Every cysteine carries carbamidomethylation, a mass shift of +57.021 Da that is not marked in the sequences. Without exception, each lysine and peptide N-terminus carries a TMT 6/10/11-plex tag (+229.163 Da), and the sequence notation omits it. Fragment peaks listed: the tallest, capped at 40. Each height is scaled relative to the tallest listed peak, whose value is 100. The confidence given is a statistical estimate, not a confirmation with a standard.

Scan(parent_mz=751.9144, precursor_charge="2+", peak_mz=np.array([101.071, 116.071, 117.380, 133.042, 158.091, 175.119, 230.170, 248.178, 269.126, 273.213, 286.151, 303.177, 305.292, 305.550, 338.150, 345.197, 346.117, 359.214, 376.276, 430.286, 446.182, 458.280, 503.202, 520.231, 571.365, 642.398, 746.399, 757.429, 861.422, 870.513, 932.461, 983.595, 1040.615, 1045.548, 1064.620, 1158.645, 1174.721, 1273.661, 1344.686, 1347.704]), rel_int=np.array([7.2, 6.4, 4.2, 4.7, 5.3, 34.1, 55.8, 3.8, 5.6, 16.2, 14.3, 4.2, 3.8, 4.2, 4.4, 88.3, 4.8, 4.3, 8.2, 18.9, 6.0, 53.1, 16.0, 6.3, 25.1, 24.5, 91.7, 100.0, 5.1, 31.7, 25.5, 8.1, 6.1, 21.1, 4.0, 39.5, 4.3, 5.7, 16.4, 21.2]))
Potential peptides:
1. DLLADLIGCQR | 0.99
Modifications: only the fixed ones | Chemical formula: C61[13C]4H112N17[15N]O20S | Calculated mass: 1501.8126 Da | Protein's organism: Homo sapiens | Precursor neutral mass: 1501.814 Da | Residues the ladder does not order: none
Peak labels:
* 101.071 = imm(Q)
* 133.042 = imm(C(cam))
* 158.091 = y1-NH3
* 175.119 = y1
* 230.170 = cleaved tag
* 286.151 = y2-NH3
* 303.177 = y2
* 345.197 = b1
* 346.117 = GCQ internal
* 430.286 = a2
* 446.182 = y3-NH3
* 458.280 = b2
* 503.202 = y4-NH3
* 520.231 = y4
* 571.365 = b3
* 642.398 = b4
* 746.399 = y6
* 757.429 = b5
* 861.422 = y7
* 870.513 = b6
* 932.461 = y8
* 983.595 = b7
* 1040.615 = b8
* 1045.548 = y9

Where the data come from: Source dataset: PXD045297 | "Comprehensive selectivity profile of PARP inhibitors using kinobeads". Source organism: Homo sapiens. Proteins were cut into peptides with trypsin.